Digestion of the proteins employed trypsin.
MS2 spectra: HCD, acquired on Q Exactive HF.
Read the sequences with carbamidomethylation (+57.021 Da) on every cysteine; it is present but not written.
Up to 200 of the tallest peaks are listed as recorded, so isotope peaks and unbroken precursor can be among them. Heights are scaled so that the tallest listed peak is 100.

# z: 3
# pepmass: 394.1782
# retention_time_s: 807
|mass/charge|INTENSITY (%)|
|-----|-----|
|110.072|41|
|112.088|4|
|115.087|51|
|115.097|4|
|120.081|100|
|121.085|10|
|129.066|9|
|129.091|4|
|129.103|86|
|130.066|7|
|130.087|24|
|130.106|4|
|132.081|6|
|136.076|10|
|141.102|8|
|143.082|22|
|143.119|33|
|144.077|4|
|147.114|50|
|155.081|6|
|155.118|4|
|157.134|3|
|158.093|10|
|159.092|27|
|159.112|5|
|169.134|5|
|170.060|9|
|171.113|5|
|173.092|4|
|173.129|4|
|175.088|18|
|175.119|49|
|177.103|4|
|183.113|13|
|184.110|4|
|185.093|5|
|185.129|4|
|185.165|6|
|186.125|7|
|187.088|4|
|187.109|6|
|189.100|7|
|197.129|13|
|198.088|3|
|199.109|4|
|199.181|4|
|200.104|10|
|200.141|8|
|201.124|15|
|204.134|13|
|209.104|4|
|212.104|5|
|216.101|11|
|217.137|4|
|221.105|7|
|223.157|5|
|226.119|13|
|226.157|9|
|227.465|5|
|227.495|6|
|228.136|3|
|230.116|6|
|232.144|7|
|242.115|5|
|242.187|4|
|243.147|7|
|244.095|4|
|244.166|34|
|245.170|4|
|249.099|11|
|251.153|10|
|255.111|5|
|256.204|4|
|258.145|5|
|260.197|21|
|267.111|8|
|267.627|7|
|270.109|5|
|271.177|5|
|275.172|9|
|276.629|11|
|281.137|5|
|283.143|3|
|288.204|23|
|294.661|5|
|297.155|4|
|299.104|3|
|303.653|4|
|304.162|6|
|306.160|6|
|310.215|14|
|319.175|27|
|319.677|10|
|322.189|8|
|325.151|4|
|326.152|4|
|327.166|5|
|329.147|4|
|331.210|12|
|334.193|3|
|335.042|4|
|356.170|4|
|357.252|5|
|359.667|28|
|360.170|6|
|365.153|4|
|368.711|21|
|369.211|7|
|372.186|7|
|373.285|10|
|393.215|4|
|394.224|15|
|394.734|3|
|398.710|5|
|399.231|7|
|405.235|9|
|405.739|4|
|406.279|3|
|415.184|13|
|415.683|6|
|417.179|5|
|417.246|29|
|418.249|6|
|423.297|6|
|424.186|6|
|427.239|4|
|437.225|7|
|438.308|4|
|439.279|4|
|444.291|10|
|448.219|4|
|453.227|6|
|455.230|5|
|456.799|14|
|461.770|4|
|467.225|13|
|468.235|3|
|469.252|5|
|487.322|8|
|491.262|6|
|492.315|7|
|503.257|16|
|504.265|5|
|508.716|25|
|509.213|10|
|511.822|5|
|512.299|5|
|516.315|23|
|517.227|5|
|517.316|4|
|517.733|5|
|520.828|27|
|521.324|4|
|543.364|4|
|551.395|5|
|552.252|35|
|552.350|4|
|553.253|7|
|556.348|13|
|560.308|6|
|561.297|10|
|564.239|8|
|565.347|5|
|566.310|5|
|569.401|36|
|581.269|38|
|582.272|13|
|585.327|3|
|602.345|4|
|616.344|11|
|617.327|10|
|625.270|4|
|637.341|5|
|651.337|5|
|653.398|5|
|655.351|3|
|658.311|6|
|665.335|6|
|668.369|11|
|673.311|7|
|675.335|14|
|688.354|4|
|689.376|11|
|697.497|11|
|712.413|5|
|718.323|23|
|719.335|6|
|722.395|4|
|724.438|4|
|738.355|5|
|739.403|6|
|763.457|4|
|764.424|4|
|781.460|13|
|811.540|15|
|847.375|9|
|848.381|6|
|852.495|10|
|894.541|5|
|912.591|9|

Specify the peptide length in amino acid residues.
8 residues.

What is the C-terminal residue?
Arginine, i.e. R.

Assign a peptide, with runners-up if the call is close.
FWEHNYER (confident)

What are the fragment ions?
immonium F: 120.081
y1: 175.119
immonium H: 110.072
y4: 581.269
y5²⁺: 359.667
immonium W: 159.092
y7-NH3²⁺: 508.716
y5: 718.323
y3: 467.225
y6-H2O²⁺: 415.184
y4 13C: 582.272
y7-NH3²⁺ 13C: 509.213
immonium Y: 136.076
y1-NH3: 158.093
immonium F 13C: 121.085
y6: 847.375
y4-NH3: 564.239
y6 13C: 848.381
y5²⁺ 13C: 360.170
y6-H2O²⁺ 13C: 415.683
y2: 304.162
y6²⁺: 424.186
a2: 306.160
y7²⁺: 517.227
y7²⁺ 13C: 517.733
immonium R-NH3: 112.088
Likely interfering peptide: AAGATNKPVLLK (3+, m/z 394.91): b2 143.082, y1 147.114, b3 200.104, y2 260.197, b5 372.186, y5 569.401, y6 697.497, y7 811.540, y8 912.591